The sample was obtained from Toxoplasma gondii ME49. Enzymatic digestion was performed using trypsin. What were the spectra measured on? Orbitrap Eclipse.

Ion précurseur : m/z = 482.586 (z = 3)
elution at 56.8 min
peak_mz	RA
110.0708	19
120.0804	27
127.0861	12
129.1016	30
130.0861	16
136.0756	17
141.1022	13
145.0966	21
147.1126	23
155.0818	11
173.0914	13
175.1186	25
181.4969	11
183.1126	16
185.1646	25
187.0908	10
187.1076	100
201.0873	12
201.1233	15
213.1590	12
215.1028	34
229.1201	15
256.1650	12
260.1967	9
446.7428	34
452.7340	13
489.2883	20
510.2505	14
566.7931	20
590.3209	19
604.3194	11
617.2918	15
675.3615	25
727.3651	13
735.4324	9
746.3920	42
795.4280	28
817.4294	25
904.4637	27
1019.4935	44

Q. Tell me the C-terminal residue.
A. Arginine, i.e. R.

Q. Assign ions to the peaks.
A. 175.1186 [y1], 185.1646 [internal-VL-28], 187.1076 [a2], 201.1233 [internal-LD-28], 213.1590 [internal-VL], 215.1028 [b2], 229.1201 [internal-LD], 452.7340 [y8^2], 489.2883 [y3], 510.2505 [y9^2], 566.7931 [y10^2], 604.3194 [y4], 675.3615 [y5], 746.3920 [y6], 817.4294 [y7], 904.4637 [y8], 1019.4935 [y9]

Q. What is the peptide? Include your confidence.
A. DVVLDSAAADKWR
Reliability: confident

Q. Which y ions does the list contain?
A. y1, y3, y4, y5, y6, y7, y8, y9 and y10.

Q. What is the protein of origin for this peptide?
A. HEAT repeat-containing protein (TGME49_295040, A0A125YVL8), residues 92 to 104.